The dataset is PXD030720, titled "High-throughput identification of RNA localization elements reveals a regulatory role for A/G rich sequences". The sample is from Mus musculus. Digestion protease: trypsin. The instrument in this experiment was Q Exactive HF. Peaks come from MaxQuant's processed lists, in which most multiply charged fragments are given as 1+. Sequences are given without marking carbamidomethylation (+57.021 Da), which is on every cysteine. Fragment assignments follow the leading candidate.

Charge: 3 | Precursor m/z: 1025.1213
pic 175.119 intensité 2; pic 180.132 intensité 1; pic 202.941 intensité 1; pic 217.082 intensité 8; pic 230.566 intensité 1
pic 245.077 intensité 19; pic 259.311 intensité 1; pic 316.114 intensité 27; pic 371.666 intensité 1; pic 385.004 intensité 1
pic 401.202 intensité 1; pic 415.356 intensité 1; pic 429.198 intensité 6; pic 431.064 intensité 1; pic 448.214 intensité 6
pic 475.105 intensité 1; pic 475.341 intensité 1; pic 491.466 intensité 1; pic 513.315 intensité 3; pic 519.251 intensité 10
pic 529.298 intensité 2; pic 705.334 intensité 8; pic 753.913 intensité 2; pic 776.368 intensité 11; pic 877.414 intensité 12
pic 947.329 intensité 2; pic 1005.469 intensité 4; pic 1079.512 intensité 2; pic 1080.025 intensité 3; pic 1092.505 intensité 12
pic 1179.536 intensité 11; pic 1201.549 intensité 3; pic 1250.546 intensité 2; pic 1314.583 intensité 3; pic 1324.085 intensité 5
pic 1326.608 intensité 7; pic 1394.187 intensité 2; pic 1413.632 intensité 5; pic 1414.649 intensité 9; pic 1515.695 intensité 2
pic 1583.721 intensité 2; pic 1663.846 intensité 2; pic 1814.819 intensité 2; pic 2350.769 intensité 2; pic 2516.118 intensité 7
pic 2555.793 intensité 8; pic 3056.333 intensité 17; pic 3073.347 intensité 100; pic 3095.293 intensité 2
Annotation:
| m/z | ion |
|---|---|
| 175.12 | y1 +R |
| 448.21 | y4 +GSE |
| 519.25 | y5 +A |
| 705.33 | y6 +W |
| 776.37 | y7 +A |
| 877.41 | y8 +T |
| 1005.47 | y9 +Q |
| 1092.51 | y10 +S |
| 1179.54 | y11 +S |
| 1326.61 | y12 +F |
| 1413.63 | y13 +S |
| 2516.12 | y23 |
| 245.08 | b2 +DE |
| 316.11 | b3 +A |
| 429.20 | b4 +L |
| 217.08 | a2 |
| 401.20 | a4 |
| 3073.35 | parent |
Matches:
- DEALEDEDSKKDDGISFSSQTAWAGSER [99%]
Monoisotopic mass: 3072.3432 Da; Mass error: -0.4 ppm; Share of listed intensity explained: 76%; Bond coverage: 15 of 27; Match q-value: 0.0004; Protein match: Eukaryotic translation initiation factor 2 subunit 2 (Eif2s2, Q99L45); Location: 143-170; Organism: Mus musculus; Measured neutral mass: 3072.342 Da; Residues whose order the peaks leave open: D1-E2, D6-I15, G25-E27